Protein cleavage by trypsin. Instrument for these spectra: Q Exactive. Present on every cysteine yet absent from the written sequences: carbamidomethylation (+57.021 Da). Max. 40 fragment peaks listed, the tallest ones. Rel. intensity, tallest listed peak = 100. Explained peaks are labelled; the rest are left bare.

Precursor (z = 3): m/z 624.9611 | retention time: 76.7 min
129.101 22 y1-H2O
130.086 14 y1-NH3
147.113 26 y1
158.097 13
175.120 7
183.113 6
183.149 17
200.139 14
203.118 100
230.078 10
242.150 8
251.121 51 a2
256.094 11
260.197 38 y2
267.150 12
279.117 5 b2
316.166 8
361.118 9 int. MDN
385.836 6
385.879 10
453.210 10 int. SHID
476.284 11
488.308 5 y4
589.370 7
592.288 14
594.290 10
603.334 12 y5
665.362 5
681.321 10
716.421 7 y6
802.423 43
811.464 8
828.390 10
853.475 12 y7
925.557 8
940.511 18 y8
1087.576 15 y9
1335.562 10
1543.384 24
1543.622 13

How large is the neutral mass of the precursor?
Subtract 1.00728 from the m/z and multiply the result by 3: 1871.861 Da.

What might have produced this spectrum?
* FMMDNFFSHIDIDLK, probability 99%

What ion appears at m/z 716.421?
The ion y6 accounts for m/z 716.421: the last 6 residues (IDIDLK), charge 1+.